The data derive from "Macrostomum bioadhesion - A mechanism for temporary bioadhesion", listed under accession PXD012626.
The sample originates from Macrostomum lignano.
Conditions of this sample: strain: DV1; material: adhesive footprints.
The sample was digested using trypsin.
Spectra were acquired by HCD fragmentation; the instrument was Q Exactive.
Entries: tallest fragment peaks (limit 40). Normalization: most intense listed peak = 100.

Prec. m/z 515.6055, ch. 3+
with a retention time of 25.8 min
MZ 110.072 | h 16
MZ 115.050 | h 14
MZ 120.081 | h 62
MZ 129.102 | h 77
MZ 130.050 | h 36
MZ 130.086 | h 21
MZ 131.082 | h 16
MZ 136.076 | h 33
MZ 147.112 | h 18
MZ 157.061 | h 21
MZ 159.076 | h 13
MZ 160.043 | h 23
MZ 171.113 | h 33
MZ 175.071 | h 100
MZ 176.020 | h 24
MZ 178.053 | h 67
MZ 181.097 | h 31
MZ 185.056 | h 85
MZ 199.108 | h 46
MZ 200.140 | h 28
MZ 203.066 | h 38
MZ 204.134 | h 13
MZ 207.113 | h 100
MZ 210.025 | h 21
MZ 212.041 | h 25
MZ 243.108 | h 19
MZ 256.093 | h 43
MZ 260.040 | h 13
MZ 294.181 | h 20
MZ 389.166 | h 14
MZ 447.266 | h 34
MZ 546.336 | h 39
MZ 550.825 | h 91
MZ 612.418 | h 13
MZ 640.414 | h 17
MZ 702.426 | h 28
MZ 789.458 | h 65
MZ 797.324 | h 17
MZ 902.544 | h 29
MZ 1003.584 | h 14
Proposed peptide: DSAGNPTLSGVVSGRK
Confidence: 0.99
Mods: none; Calculated mass: 1543.7954 Da; Error: -0.5 ppm; Intensity explained: 59%; Bond coverage: 9 of 15; Measured neutral mass: 1543.795 Da
Matched peaks: y1 at 147.112, y4 at 447.266, y5 at 546.336, y7 at 702.426, y8 at 789.458, y9 at 902.544, y10 at 1003.584, y11²⁺ at 550.825, b2 at 203.066, y1-H2O at 129.102, y1-NH3 at 130.086, b2-H2O at 185.056, b3-H2O at 256.093, a2 at 175.071, SA-CO internal at 131.082, SA internal at 159.076, PT-CO internal at 171.113, PT-H2O internal at 181.097, PT internal at 199.108, AGN internal at 243.108